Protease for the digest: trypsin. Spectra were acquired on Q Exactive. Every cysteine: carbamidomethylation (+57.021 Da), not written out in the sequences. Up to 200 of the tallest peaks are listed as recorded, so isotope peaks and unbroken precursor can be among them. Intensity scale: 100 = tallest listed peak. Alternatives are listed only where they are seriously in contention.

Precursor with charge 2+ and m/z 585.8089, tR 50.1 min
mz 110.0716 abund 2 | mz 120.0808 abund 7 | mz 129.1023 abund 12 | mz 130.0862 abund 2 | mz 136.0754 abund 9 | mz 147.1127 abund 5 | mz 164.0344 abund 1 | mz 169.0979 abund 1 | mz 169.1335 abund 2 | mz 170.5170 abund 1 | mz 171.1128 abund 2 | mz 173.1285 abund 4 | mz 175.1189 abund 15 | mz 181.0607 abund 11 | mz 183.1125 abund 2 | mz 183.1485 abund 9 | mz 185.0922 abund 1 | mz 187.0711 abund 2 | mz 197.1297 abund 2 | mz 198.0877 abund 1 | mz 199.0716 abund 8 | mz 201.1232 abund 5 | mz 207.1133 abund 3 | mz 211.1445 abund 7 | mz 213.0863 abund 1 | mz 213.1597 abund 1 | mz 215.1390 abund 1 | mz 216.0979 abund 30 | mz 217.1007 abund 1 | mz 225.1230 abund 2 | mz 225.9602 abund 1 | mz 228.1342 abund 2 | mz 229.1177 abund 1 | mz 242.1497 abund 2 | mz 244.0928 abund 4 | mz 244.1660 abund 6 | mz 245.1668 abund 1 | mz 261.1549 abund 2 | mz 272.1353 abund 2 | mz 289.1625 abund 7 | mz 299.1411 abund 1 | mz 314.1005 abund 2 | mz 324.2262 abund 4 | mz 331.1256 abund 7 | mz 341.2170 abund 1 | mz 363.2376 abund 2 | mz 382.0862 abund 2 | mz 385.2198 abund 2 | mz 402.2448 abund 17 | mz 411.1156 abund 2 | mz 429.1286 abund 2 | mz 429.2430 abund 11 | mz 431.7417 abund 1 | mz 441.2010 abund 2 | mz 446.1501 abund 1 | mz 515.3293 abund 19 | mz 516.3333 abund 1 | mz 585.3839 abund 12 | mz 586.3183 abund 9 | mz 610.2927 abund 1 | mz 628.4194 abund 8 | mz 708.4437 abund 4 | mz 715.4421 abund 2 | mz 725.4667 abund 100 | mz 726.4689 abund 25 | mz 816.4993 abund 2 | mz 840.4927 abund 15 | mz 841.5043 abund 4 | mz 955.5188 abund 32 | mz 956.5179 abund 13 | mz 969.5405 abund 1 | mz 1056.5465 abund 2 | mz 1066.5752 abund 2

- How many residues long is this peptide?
  A total of 10 residues.

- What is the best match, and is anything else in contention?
  SQDDPIILNR
Estimated probability: 0.99
Could also be: none close

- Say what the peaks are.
  725.4667 y6, 955.5188 y8, 216.0979 b2, 726.4689 y6 isotope, 515.3293 y4, 402.2448 y3, 175.1189 y1, 840.4927 y7, 956.5179 y8 isotope, 183.1485 int PI-CO, 199.0716 b2-NH3, 628.4194 y5, 211.1445 int PI, 289.1625 y2, 331.1256 b3, 324.2262 int PII, 708.4437 y6-NH3, 244.0928 int QD, 272.1353 y2-NH3, 441.2010 int DDPI, 314.1005 b3-NH3, 385.2198 y3-NH3, 363.2376 y6++, 429.1286 b4-NH3, 228.1342 int LN, 341.2170 int ILN, 198.0877 b2-H2O, 217.1007 b2 isotope, 516.3333 y4 isotope, 446.1501 b4, 185.0922 int DP-CO, 213.0863 int DP

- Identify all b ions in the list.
  b2, b3 and b4.

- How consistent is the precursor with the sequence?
  The computed m/z is 585.8093; the error is therefore -0.7 ppm.